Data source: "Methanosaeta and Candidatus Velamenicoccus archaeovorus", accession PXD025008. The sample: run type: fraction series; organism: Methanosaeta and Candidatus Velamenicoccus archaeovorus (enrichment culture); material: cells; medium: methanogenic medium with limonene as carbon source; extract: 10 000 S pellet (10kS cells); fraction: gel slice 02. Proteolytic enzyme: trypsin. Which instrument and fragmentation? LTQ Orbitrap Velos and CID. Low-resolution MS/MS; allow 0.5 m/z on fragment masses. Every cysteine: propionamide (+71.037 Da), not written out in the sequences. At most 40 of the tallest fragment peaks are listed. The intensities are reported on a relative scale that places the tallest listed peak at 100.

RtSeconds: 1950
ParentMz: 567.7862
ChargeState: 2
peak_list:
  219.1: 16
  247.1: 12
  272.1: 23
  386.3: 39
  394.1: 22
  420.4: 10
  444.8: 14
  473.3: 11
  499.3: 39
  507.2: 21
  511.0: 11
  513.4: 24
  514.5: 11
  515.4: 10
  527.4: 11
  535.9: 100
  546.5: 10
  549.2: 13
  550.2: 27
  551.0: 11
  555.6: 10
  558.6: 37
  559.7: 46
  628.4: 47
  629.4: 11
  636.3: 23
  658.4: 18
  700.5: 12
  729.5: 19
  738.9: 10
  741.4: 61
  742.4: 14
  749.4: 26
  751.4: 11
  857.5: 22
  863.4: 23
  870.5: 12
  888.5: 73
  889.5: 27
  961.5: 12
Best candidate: M[Oxidation]VM[Oxidation]IEINPR, very high, 99%
Formula: C47H83N13O15S2 | Calculated monoisotopic mass: 1133.5573 Da | Bonds covered: 6 of 8 | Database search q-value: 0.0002 | Order not shown by the fragments: M1-V2, P8-R9
Fragment assignments: 888.5 y7, 741.4 y6, 628.4 y5, 559.7 parent-NH3++, 386.3 y3, 499.3 y4, 558.6 parent-H2O++, 889.5 y7 iso1, 749.4 b6, 636.3 b5, 272.1 y2, 863.4 b7, 394.1 b3, 507.2 b4, 219.1 a2, 444.8 y7++, 742.4 y6 iso1, 247.1 b2, 870.5 y7-H2O, 629.4 y5 iso1